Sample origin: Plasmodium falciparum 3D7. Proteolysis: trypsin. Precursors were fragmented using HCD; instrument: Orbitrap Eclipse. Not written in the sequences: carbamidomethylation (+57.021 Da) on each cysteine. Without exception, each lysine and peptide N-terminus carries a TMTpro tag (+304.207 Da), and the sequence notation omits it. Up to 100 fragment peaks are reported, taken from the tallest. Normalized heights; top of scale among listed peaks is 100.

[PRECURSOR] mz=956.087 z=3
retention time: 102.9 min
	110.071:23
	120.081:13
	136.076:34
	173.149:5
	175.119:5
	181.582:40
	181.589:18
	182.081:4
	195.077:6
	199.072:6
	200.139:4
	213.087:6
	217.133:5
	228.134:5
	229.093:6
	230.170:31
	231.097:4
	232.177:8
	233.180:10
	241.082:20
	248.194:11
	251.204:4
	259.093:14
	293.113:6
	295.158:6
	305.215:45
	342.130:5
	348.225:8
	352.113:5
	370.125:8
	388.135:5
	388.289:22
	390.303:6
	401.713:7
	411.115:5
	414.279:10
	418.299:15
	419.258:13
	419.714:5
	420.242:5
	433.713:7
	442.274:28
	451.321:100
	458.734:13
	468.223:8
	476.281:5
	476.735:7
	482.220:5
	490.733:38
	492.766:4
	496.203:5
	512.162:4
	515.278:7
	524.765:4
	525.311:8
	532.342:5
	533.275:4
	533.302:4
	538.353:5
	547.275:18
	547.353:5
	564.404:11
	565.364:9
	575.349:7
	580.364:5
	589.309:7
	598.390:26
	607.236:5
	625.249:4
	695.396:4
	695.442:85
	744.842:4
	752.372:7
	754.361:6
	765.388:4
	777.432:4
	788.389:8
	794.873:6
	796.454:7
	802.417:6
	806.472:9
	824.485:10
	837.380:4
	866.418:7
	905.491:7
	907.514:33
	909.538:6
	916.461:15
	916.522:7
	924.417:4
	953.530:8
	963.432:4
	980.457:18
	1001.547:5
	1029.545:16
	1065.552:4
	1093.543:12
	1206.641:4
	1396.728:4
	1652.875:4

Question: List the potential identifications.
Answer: HM(+15.99)YNNILS(+79.97)DDT(+79.97)EEEPFK
Confidence: 99%

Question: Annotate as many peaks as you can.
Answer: 110.07 -> imm. H, 120.08 -> imm. F, 136.08 -> imm. Y, 200.14 -> internal NI-CO, 228.13 -> internal NI, 229.09 -> internal NN, 231.10 -> internal EE-CO, 241.08 -> internal EE-H2O, 259.09 -> internal EE, 295.16 -> b2 2+, 305.22 -> whole tag, 348.23 -> y3 2+, 370.13 -> internal EEE-H2O, 388.14 -> internal EEE, 414.28 -> a1, 433.71 -> b4 2+, 442.27 -> b1, 451.32 -> y1, 482.22 -> b5-NH3 2+, 490.73 -> b5 2+, 525.31 -> b2-CH4SO, 533.28 -> y6-NH3 2+, 547.28 -> b6 2+, 589.31 -> b2, 598.39 -> y2, 695.44 -> y3, 752.37 -> b3, 802.42 -> b4-CH4SO, 806.47 -> y4-H2O, 824.49 -> y4, 866.42 -> b4, 916.46 -> b5-CH4SO, 953.53 -> y5, 963.43 -> b5-NH3, 980.46 -> b5, 1029.55 -> b6-CH4SO, 1065.55 -> y6-NH3, 1093.54 -> b6

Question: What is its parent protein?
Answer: Amino acid transporter, putative (PF3D7_1208400, Q8I5W4), residues 1187 to 1203.

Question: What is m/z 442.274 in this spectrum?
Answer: That peak, m/z 442.274, is b1: the first residue (H), charge 1+.

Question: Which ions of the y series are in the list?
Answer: y1, y2, y3, y4 and y5.

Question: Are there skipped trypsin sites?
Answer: Zero missed sites.